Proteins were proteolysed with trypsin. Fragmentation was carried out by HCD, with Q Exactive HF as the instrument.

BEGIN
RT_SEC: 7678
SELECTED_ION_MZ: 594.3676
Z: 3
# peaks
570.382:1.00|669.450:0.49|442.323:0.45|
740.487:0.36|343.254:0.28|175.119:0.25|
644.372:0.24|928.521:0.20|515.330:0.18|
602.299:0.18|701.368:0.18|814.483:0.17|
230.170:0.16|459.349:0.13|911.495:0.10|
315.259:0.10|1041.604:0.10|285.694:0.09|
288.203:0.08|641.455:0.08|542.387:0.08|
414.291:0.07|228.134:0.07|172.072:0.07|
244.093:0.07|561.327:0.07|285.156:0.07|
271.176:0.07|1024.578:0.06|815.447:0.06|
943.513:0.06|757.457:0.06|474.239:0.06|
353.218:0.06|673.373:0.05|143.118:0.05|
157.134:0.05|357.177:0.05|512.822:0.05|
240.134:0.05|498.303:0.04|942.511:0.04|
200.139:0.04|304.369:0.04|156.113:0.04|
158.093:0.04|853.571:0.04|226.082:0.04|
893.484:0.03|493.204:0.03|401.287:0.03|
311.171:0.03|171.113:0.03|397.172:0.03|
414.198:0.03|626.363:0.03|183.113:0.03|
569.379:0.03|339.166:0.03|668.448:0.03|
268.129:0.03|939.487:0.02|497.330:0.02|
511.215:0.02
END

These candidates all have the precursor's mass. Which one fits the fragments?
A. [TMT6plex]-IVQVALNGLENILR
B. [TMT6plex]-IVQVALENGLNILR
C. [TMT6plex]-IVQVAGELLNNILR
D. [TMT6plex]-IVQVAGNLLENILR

Candidate A.

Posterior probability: 99%
Annotation:
143.118  int VA-CO
158.093  y1-NH3
171.113  int VA
172.072  int NG
175.119  y1
200.139  int VQ-CO
226.082  int EN-H2O
228.134  int VQ
230.170  tag ion
244.093  int EN
271.176  y2-NH3
285.156  int LNG
288.203  y2
315.259  a1
339.166  int LEN-H2O
343.254  b1
357.177  int LEN
401.287  y3
414.198  int NGLE
442.323  b2
498.303  y4-NH3
515.330  y4
542.387  a3
570.382  b3
626.363  y5-H2O
641.455  a4
644.372  y5
669.450  b4
740.487  b5
757.457  y6
814.483  y7
853.571  b6
911.495  y8-NH3
928.521  y8
1024.578  y9-NH3
1041.604  y9